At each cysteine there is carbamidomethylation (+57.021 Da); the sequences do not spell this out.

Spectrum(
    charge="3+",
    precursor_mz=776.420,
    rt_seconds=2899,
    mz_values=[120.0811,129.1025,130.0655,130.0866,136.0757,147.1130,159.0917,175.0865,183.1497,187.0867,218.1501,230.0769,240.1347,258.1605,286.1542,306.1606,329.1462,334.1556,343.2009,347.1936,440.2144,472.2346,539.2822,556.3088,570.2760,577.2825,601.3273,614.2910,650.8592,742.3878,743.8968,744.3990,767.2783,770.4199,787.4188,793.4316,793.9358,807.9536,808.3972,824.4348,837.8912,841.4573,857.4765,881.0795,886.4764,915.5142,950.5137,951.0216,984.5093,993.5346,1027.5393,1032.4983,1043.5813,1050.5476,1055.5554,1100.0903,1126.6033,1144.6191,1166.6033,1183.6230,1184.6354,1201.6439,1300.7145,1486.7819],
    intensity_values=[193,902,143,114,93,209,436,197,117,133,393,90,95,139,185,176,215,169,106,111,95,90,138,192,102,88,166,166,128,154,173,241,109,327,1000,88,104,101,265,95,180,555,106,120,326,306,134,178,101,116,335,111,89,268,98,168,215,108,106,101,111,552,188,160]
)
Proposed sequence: KVN(+0.98)NVWVWVGTQKPLTEEAK
Reliability: fairly high
Could also be: KVNN(+0.98)VWVWVGTQKPLTEEAK - very low
Too few site-determining ions to place the modification firmly.
PTMs: deamidation on N3
Molecular formula: C107H167N27O31
Calculated mass: 2326.2321 Da
Protein: E-selectin (SELE, P16581)
Residues: 76-95
Organism: Homo sapiens
Fragment ions for the first candidate:
y1	147.11
y2	218.15
y3	347.19
y5	577.28
y7	787.42
y8	915.51
y9	1043.58
y10	1144.62
y11	1201.64
y11^2	601.33
y12	1300.71
y12^2	650.86
y13	1486.78
y13^2	743.90
y14^2	793.43
y15^2	886.48
y18^2	1050.55
y19^2	1100.09
b3	343.20
b5	556.31
b6	742.39
b7	841.46
b8	1027.54
b9	1126.60
b10	1183.62
b18^2	1055.56
y1-18	129.10
y1-17	130.09
y17-17^2	984.51
b4-17	440.21
b5-17	539.28
b7-17	824.43
b10-17	1166.60
precursor-18^3	770.42
int. N(+0.98)N	230.08
int. VW-28	258.16
int. VW	286.15
int. VN(+0.98)N	329.15
int. WVW	472.23
int. PLTEE	570.28
imm. W	159.09
y13^2+i	744.40
y14^2+i	793.94
b10+i	1184.64

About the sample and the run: organism=Homo sapiens. Digest: trypsin. Peptide fragmentation: HCD.